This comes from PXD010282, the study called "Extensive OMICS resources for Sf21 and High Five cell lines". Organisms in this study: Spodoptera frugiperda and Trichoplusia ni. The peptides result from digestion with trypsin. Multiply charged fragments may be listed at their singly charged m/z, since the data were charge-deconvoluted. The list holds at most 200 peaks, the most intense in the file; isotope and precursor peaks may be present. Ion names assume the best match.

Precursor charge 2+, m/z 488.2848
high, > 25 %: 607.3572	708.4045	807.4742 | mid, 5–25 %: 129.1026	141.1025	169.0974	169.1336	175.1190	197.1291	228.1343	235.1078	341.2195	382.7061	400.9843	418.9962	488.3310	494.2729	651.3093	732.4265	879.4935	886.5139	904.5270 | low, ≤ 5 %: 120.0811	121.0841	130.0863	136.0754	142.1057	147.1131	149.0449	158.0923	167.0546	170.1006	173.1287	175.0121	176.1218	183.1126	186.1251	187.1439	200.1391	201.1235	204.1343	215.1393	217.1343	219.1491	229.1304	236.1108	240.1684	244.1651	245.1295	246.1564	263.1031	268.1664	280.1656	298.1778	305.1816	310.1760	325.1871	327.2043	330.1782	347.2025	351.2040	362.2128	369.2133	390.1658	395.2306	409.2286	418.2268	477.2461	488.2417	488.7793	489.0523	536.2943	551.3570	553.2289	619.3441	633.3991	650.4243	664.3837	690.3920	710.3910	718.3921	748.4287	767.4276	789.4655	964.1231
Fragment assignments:
120.0811 → imm. F
121.0841 → imm. F iso1
141.1025 → a2
142.1057 → a2 iso1
158.0923 → y1-17
169.0974 → b2
169.1336 → internal PV-28
170.1006 → b2 iso1
173.1287 → internal VT-28
175.1190 → y1
176.1218 → y1 iso1
183.1126 → internal VT-18
187.1439 → internal TL-28
197.1291 → internal PV
201.1235 → internal VT
215.1393 → internal TL
229.1304 → y2-17
240.1684 → a3
246.1564 → y2
268.1664 → b3
280.1656 → internal PVT-18
298.1778 → internal PVT
330.1782 → y3-17
341.2195 → a4
347.2025 → y3
351.2040 → b4-18
369.2133 → b4
395.2306 → y7-18^2+
477.2461 → y4-17
494.2729 → y4
607.3572 → y5
690.3920 → y6-18
708.4045 → y6
789.4655 → y7-18
807.4742 → y7
886.5139 → y8-18
904.5270 → y8
Candidates, best first:
  APVTLFTAR (confidence 0.99)
Modifications: none
Theoretical neutral mass: 974.5549 Da
Share of listed intensity explained: 71%
Bonds covered: 8 of 8
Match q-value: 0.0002